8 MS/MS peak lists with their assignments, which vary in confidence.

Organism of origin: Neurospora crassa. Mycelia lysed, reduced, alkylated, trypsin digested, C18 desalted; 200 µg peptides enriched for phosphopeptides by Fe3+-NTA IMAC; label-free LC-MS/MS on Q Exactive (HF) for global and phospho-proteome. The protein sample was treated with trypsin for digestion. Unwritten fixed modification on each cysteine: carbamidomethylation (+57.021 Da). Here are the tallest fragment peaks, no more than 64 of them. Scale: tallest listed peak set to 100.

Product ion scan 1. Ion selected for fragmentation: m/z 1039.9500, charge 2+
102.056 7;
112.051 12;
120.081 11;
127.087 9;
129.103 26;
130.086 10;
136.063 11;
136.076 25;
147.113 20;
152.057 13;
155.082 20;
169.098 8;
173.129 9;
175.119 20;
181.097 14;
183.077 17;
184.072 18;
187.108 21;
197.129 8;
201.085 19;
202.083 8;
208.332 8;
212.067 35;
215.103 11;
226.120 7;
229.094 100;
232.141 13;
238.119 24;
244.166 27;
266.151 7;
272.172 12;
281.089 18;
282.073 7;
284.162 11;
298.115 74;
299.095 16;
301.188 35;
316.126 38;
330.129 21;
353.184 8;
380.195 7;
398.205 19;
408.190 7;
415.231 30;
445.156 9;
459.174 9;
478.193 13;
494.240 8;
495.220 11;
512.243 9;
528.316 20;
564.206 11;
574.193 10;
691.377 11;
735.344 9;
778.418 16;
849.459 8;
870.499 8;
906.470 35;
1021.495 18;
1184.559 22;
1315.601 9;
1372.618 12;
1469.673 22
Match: NNSIT(+79.97)PGMYDGASYLNGPK (0.99)
Marked peaks:
102.056 7 [unknown];
112.051 12 [unknown];
120.081 11 [unknown];
127.087 9 [PG-CO internal];
129.103 26 [y1-H2O];
130.086 10 [y1-NH3];
136.063 11 [unknown];
136.076 25 [imm(Y)];
147.113 20 [y1];
152.057 13 [unknown];
155.082 20 [PG internal];
169.098 8 [unknown];
173.129 9 [unknown];
175.119 20 [unknown];
181.097 14 [unknown];
183.077 17 [unknown];
184.072 18 [NS-H2O internal];
187.108 21 [unknown];
197.129 8 [unknown];
201.085 19 [unknown];
202.083 8 [NS internal];
208.332 8 [unknown];
212.067 35 [b2-NH3];
215.103 11 [unknown];
226.120 7 [unknown];
229.094 100 [b2];
232.141 13 [unknown];
238.119 24 [unknown];
244.166 27 [y2];
266.151 7 [unknown];
272.172 12 [unknown];
281.089 18 [unknown];
282.073 7 [unknown];
284.162 11 [y3-NH3];
298.115 74 [b3-H2O];
299.095 16 [unknown];
301.188 35 [y3];
316.126 38 [b3];
330.129 21 [unknown];
353.184 8 [unknown];
380.195 7 [unknown];
398.205 19 [y4-NH3];
408.190 7 [unknown];
415.231 30 [y4];
445.156 9 [unknown];
459.174 9 [unknown];
478.193 13 [unknown];
494.240 8 [unknown];
495.220 11 [unknown];
512.243 9 [b5-H3PO4];
528.316 20 [y5];
564.206 11 [unknown];
574.193 10 [unknown];
691.377 11 [y6];
735.344 9 [y14++];
778.418 16 [y7];
849.459 8 [unknown];
870.499 8 [unknown];
906.470 35 [y9];
1021.495 18 [y10];
1184.559 22 [y11];
1315.601 9 [y12];
1372.618 12 [y13];
1469.673 22 [y14]

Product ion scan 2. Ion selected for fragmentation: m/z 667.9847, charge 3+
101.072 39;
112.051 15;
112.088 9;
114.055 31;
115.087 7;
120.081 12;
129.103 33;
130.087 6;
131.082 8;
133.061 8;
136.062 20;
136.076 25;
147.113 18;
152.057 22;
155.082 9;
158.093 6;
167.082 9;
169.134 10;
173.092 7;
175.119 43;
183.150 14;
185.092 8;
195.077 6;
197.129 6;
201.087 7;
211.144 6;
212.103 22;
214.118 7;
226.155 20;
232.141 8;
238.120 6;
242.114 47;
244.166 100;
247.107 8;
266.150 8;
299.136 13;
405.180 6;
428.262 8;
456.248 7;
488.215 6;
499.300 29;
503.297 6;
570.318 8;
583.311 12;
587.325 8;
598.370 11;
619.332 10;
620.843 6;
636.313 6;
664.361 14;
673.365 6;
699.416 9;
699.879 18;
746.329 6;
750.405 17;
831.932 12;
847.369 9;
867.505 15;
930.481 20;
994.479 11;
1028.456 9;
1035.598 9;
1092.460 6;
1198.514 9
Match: (+42.01)-AQYTASTGSSLRAS(+79.97)PNLR (0.85); or (+42.01)-AQYTASTGS(+79.97)SLRASPNLR (0.05); or (+42.01)-AQYTASTGSS(+79.97)LRASPNLR (0.05)
Positional isomers that this scan does not fully resolve.
Marked peaks under the best match:
101.072 39 [imm(Q)];
112.051 15 [unknown];
112.088 9 [imm(R-NH3)];
114.055 31 [b1];
115.087 7 [unknown];
120.081 12 [unknown];
129.103 33 [unknown];
130.087 6 [unknown];
131.082 8 [unknown];
133.061 8 [unknown];
136.062 20 [unknown];
136.076 25 [imm(Y)];
147.113 18 [unknown];
152.057 22 [unknown];
155.082 9 [unknown];
158.093 6 [y1-NH3];
167.082 9 [unknown];
169.134 10 [unknown];
173.092 7 [unknown];
175.119 43 [y1];
183.150 14 [unknown];
185.092 8 [unknown];
195.077 6 [unknown];
197.129 6 [unknown];
201.087 7 [unknown];
211.144 6 [unknown];
212.103 22 [unknown];
214.118 7 [a2];
226.155 20 [unknown];
232.141 8 [unknown];
238.120 6 [unknown];
242.114 47 [b2];
244.166 100 [unknown];
247.107 8 [unknown];
266.150 8 [unknown];
299.136 13 [unknown];
405.180 6 [b3];
428.262 8 [SLRA internal];
456.248 7 [unknown];
488.215 6 [b4-H2O];
499.300 29 [y4];
503.297 6 [unknown];
570.318 8 [y11-H3PO4++];
583.311 12 [unknown];
587.325 8 [unknown];
598.370 11 [unknown];
619.332 10 [unknown];
620.843 6 [y12-H3PO4++];
636.313 6 [unknown];
664.361 14 [y13-H3PO4++];
673.365 6 [unknown];
699.416 9 [unknown];
699.879 18 [y14-H3PO4++];
746.329 6 [unknown];
750.405 17 [y15-H3PO4++];
831.932 12 [y16-H3PO4++];
847.369 9 [unknown];
867.505 15 [unknown];
930.481 20 [unknown];
994.479 11 [unknown];
1028.456 9 [unknown];
1035.598 9 [unknown];
1092.460 6 [unknown];
1198.514 9 [unknown]

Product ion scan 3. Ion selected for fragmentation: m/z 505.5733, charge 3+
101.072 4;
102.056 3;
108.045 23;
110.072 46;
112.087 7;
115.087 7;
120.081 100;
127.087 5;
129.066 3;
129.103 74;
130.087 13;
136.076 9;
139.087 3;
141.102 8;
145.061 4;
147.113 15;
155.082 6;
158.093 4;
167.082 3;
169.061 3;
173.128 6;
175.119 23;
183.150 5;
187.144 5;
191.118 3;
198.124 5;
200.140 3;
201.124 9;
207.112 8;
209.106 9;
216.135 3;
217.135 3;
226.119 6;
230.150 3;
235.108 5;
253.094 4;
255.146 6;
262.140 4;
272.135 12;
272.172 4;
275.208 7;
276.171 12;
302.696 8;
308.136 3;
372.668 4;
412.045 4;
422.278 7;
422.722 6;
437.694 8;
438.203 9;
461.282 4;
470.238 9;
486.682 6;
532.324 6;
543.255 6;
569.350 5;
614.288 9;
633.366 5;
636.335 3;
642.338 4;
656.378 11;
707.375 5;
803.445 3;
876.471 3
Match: SGSKS(+79.97)GGAFSFFKK (0.50); or SGS(+79.97)KSGGAFSFFKK (0.40); or S(+79.97)GSKSGGAFSFFKK (0.05)
Positional isomers that this scan does not fully resolve.
Marked peaks under the best match:
101.072 4 [unknown];
102.056 3 [unknown];
108.045 23 [unknown];
110.072 46 [unknown];
112.087 7 [unknown];
115.087 7 [unknown];
120.081 100 [imm(F)];
127.087 5 [unknown];
129.066 3 [unknown];
129.103 74 [y1-H2O];
130.087 13 [y1-NH3];
136.076 9 [unknown];
139.087 3 [unknown];
141.102 8 [unknown];
145.061 4 [b2];
147.113 15 [y1];
155.082 6 [unknown];
158.093 4 [unknown];
167.082 3 [unknown];
169.061 3 [unknown];
173.128 6 [unknown];
175.119 23 [unknown];
183.150 5 [unknown];
187.144 5 [unknown];
191.118 3 [unknown];
198.124 5 [unknown];
200.140 3 [unknown];
201.124 9 [unknown];
207.112 8 [unknown];
209.106 9 [unknown];
216.135 3 [unknown];
217.135 3 [unknown];
226.119 6 [unknown];
230.150 3 [unknown];
235.108 5 [unknown];
253.094 4 [unknown];
255.146 6 [unknown];
262.140 4 [unknown];
272.135 12 [unknown];
272.172 4 [unknown];
275.208 7 [y2];
276.171 12 [unknown];
302.696 8 [unknown];
308.136 3 [unknown];
372.668 4 [unknown];
412.045 4 [unknown];
422.278 7 [y3];
422.722 6 [unknown];
437.694 8 [unknown];
438.203 9 [unknown];
461.282 4 [unknown];
470.238 9 [unknown];
486.682 6 [unknown];
532.324 6 [unknown];
543.255 6 [b7-H3PO4];
569.350 5 [y4];
614.288 9 [b8-H3PO4];
633.366 5 [unknown];
636.335 3 [unknown];
642.338 4 [unknown];
656.378 11 [y5];
707.375 5 [unknown];
803.445 3 [y6];
876.471 3 [unknown]

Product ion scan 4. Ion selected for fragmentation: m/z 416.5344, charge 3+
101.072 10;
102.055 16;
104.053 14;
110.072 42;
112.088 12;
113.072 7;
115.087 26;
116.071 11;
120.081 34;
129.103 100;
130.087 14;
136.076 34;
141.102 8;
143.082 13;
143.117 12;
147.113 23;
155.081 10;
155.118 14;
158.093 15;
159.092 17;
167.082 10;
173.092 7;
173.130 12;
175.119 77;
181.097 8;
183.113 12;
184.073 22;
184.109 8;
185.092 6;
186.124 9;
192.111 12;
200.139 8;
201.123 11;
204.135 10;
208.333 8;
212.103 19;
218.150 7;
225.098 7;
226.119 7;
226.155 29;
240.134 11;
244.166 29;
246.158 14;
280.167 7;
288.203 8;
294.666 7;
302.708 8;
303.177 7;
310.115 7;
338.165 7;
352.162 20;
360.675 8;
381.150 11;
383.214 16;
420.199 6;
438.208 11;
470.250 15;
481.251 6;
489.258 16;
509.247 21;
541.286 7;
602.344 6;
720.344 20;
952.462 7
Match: KPS(+79.97)LSNASHAR (0.55); or KPSLS(+79.97)NASHAR (0.40)
Positional isomers that this scan does not fully resolve.
Marked peaks under the best match:
101.072 10 [unknown];
102.055 16 [unknown];
104.053 14 [unknown];
110.072 42 [imm(H)];
112.088 12 [imm(R-NH3)];
113.072 7 [unknown];
115.087 26 [unknown];
116.071 11 [unknown];
120.081 34 [unknown];
129.103 100 [unknown];
130.087 14 [unknown];
136.076 34 [unknown];
141.102 8 [unknown];
143.082 13 [unknown];
143.117 12 [unknown];
147.113 23 [unknown];
155.081 10 [unknown];
155.118 14 [unknown];
158.093 15 [y1-NH3];
159.092 17 [unknown];
167.082 10 [unknown];
173.092 7 [unknown];
173.130 12 [unknown];
175.119 77 [y1];
181.097 8 [unknown];
183.113 12 [unknown];
184.073 22 [unknown];
184.109 8 [unknown];
185.092 6 [unknown];
186.124 9 [unknown];
192.111 12 [y3++];
200.139 8 [unknown];
201.123 11 [unknown];
204.135 10 [unknown];
208.333 8 [unknown];
212.103 19 [unknown];
218.150 7 [unknown];
225.098 7 [unknown];
226.119 7 [unknown];
226.155 29 [b2];
240.134 11 [unknown];
244.166 29 [unknown];
246.158 14 [y2];
280.167 7 [unknown];
288.203 8 [unknown];
294.666 7 [unknown];
302.708 8 [unknown];
303.177 7 [unknown];
310.115 7 [unknown];
338.165 7 [unknown];
352.162 20 [unknown];
360.675 8 [unknown];
381.150 11 [unknown];
383.214 16 [y3];
420.199 6 [unknown];
438.208 11 [unknown];
470.250 15 [y4];
481.251 6 [unknown];
489.258 16 [unknown];
509.247 21 [unknown];
541.286 7 [y5];
602.344 6 [unknown];
720.344 20 [unknown];
952.462 7 [unknown]

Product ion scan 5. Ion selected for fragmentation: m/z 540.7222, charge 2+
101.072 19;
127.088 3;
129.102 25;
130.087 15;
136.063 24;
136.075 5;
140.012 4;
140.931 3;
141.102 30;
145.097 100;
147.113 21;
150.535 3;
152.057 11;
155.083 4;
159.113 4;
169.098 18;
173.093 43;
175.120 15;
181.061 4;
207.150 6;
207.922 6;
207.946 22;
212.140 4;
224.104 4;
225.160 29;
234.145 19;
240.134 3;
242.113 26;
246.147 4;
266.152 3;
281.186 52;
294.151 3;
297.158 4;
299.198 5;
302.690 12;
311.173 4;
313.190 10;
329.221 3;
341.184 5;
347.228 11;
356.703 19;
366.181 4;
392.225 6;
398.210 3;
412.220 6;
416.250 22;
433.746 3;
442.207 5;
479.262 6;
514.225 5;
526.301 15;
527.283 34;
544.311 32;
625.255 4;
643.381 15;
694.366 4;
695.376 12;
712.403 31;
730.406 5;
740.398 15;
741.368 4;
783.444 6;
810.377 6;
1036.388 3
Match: T(+79.97)ASVQS(+79.97)LSK (0.60); or TAS(+79.97)VQS(+79.97)LSK (0.40)
Positional isomers that this scan does not fully resolve.
Marked peaks under the best match:
101.072 19 [imm(Q)];
127.088 3 [unknown];
129.102 25 [y1-H2O];
130.087 15 [y1-NH3];
136.063 24 [unknown];
136.075 5 [unknown];
140.012 4 [unknown];
140.931 3 [unknown];
141.102 30 [unknown];
145.097 100 [unknown];
147.113 21 [y1];
150.535 3 [unknown];
152.057 11 [unknown];
155.083 4 [b2-H3PO4];
159.113 4 [unknown];
169.098 18 [unknown];
173.093 43 [unknown];
175.120 15 [unknown];
181.061 4 [unknown];
207.150 6 [unknown];
207.922 6 [unknown];
207.946 22 [unknown];
212.140 4 [unknown];
224.104 4 [unknown];
225.160 29 [unknown];
234.145 19 [y2];
240.134 3 [unknown];
242.113 26 [b3-H3PO4];
246.147 4 [unknown];
266.152 3 [unknown];
281.186 52 [unknown];
294.151 3 [unknown];
297.158 4 [unknown];
299.198 5 [unknown];
302.690 12 [unknown];
311.173 4 [unknown];
313.190 10 [unknown];
329.221 3 [y3-H2O];
341.184 5 [b4-H3PO4];
347.228 11 [y3];
356.703 19 [unknown];
366.181 4 [unknown];
392.225 6 [unknown];
398.210 3 [unknown];
412.220 6 [unknown];
416.250 22 [y4-H3PO4];
433.746 3 [unknown];
442.207 5 [unknown];
479.262 6 [unknown];
514.225 5 [y4];
526.301 15 [unknown];
527.283 34 [unknown];
544.311 32 [y5-H3PO4];
625.255 4 [y5-NH3];
643.381 15 [y6-H3PO4];
694.366 4 [unknown];
695.376 12 [unknown];
712.403 31 [unknown];
730.406 5 [y7-H3PO4];
740.398 15 [unknown];
741.368 4 [y6];
783.444 6 [unknown];
810.377 6 [y7-H2O];
1036.388 3 [unknown]

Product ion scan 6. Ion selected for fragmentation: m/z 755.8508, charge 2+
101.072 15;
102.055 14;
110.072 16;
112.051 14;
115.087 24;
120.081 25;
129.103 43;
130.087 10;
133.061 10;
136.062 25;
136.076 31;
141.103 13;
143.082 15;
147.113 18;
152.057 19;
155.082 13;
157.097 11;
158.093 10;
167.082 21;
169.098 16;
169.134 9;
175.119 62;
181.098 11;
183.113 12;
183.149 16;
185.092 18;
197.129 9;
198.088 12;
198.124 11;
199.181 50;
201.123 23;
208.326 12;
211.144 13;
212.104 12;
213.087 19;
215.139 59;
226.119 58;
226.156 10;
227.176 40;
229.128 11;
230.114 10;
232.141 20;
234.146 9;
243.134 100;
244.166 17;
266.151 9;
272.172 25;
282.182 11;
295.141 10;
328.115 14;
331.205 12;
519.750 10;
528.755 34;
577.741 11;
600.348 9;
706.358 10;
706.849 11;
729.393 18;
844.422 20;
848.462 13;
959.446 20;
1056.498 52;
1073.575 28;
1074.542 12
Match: LELPDDES(+79.97)TVVGR isolated at M+1 (0.90)
Marked peaks:
101.072 15 [unknown];
102.055 14 [imm(E)];
110.072 16 [unknown];
112.051 14 [unknown];
115.087 24 [unknown];
120.081 25 [unknown];
129.103 43 [unknown];
130.087 10 [unknown];
133.061 10 [unknown];
136.062 25 [unknown];
136.076 31 [unknown];
141.103 13 [unknown];
143.082 15 [unknown];
147.113 18 [unknown];
152.057 19 [unknown];
155.082 13 [unknown];
157.097 11 [unknown];
158.093 10 [y1-NH3];
167.082 21 [unknown];
169.098 16 [unknown];
169.134 9 [unknown];
175.119 62 [y1];
181.098 11 [unknown];
183.113 12 [unknown];
183.149 16 [unknown];
185.092 18 [unknown];
197.129 9 [unknown];
198.088 12 [unknown];
198.124 11 [unknown];
199.181 50 [unknown];
201.123 23 [unknown];
208.326 12 [unknown];
211.144 13 [unknown];
212.104 12 [unknown];
213.087 19 [unknown];
215.139 59 [a2];
226.119 58 [unknown];
226.156 10 [unknown];
227.176 40 [unknown];
229.128 11 [unknown];
230.114 10 [unknown];
232.141 20 [y2];
234.146 9 [unknown];
243.134 100 [b2];
244.166 17 [unknown];
266.151 9 [unknown];
272.172 25 [unknown];
282.182 11 [unknown];
295.141 10 [unknown];
328.115 14 [PDD internal];
331.205 12 [y3];
519.750 10 [unknown];
528.755 34 [y10-H3PO4++];
577.741 11 [y10++];
600.348 9 [y6-H3PO4];
706.358 10 [prec-H3PO4++];
706.849 11 [unknown];
729.393 18 [y7-H3PO4];
844.422 20 [y8-H3PO4];
848.462 13 [unknown];
959.446 20 [y9-H3PO4];
1056.498 52 [y10-H3PO4];
1073.575 28 [unknown];
1074.542 12 [unknown]

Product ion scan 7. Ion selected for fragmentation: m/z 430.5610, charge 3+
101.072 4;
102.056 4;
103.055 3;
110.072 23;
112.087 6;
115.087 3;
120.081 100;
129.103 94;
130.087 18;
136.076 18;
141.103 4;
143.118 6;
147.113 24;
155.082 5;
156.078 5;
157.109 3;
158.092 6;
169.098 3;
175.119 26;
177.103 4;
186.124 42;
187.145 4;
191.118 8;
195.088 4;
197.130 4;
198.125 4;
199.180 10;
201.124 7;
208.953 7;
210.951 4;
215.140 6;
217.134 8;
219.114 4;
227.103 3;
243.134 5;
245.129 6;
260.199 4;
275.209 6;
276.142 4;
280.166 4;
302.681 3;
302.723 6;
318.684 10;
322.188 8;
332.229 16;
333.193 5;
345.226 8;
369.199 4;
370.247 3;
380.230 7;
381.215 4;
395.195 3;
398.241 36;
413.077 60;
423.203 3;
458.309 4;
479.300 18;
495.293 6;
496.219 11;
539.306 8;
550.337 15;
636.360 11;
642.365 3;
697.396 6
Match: KS(+79.97)SLPFAFGKK (0.55); or KSS(+79.97)LPFAFGKK (0.40)
Positional isomers that this scan does not fully resolve.
Marked peaks under the best match:
101.072 4 [unknown];
102.056 4 [unknown];
103.055 3 [unknown];
110.072 23 [unknown];
112.087 6 [unknown];
115.087 3 [unknown];
120.081 100 [imm(F)];
129.103 94 [y1-H2O];
130.087 18 [y1-NH3];
136.076 18 [unknown];
141.103 4 [unknown];
143.118 6 [unknown];
147.113 24 [y1];
155.082 5 [unknown];
156.078 5 [unknown];
157.109 3 [unknown];
158.092 6 [unknown];
169.098 3 [unknown];
175.119 26 [unknown];
177.103 4 [unknown];
186.124 42 [unknown];
187.145 4 [unknown];
191.118 8 [unknown];
195.088 4 [unknown];
197.130 4 [unknown];
198.125 4 [b2-H3PO4];
199.180 10 [unknown];
201.124 7 [unknown];
208.953 7 [unknown];
210.951 4 [unknown];
215.140 6 [unknown];
217.134 8 [unknown];
219.114 4 [unknown];
227.103 3 [unknown];
243.134 5 [unknown];
245.129 6 [unknown];
260.199 4 [unknown];
275.209 6 [y2];
276.142 4 [unknown];
280.166 4 [unknown];
302.681 3 [unknown];
302.723 6 [unknown];
318.684 10 [unknown];
322.188 8 [unknown];
332.229 16 [y3];
333.193 5 [FGK internal];
345.226 8 [unknown];
369.199 4 [unknown];
370.247 3 [unknown];
380.230 7 [unknown];
381.215 4 [unknown];
395.195 3 [unknown];
398.241 36 [b4-H3PO4];
413.077 60 [unknown];
423.203 3 [FAFG internal];
458.309 4 [unknown];
479.300 18 [y4];
495.293 6 [b5-H3PO4];
496.219 11 [b4];
539.306 8 [unknown];
550.337 15 [y5];
636.360 11 [unknown];
642.365 3 [b6-H3PO4];
697.396 6 [unknown]

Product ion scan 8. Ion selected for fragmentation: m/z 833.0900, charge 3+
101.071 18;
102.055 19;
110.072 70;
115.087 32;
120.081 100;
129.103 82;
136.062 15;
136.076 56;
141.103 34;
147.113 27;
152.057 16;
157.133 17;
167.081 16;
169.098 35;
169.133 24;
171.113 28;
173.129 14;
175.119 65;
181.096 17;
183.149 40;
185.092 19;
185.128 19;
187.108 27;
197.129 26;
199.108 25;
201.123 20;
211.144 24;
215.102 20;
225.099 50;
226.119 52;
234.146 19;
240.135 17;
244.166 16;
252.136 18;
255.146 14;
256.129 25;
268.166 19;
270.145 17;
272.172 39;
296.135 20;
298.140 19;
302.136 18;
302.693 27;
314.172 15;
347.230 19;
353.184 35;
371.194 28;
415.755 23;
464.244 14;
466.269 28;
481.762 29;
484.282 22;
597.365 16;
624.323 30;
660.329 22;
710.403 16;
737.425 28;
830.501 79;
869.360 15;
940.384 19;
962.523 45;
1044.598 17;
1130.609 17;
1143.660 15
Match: MSSFGDMIALSDVVDVPTATIISK (0.90)
Marked peaks:
101.071 18 [unknown];
102.055 19 [unknown];
110.072 70 [unknown];
115.087 32 [unknown];
120.081 100 [imm(F)];
129.103 82 [y1-H2O];
136.062 15 [unknown];
136.076 56 [unknown];
141.103 34 [unknown];
147.113 27 [y1];
152.057 16 [unknown];
157.133 17 [unknown];
167.081 16 [unknown];
169.098 35 [unknown];
169.133 24 [unknown];
171.113 28 [unknown];
173.129 14 [unknown];
175.119 65 [unknown];
181.096 17 [unknown];
183.149 40 [unknown];
185.092 19 [unknown];
185.128 19 [unknown];
187.108 27 [unknown];
197.129 26 [unknown];
199.108 25 [unknown];
201.123 20 [unknown];
211.144 24 [unknown];
215.102 20 [unknown];
225.099 50 [unknown];
226.119 52 [unknown];
234.146 19 [y2];
240.135 17 [unknown];
244.166 16 [unknown];
252.136 18 [unknown];
255.146 14 [unknown];
256.129 25 [unknown];
268.166 19 [unknown];
270.145 17 [unknown];
272.172 39 [unknown];
296.135 20 [unknown];
298.140 19 [unknown];
302.136 18 [unknown];
302.693 27 [unknown];
314.172 15 [unknown];
347.230 19 [y3];
353.184 35 [unknown];
371.194 28 [unknown];
415.755 23 [y8++];
464.244 14 [unknown];
466.269 28 [unknown];
481.762 29 [unknown];
484.282 22 [unknown];
597.365 16 [unknown];
624.323 30 [unknown];
660.329 22 [unknown];
710.403 16 [unknown];
737.425 28 [unknown];
830.501 79 [y8];
869.360 15 [b8];
940.384 19 [b9];
962.523 45 [unknown];
1044.598 17 [y10];
1130.609 17 [unknown];
1143.660 15 [y11]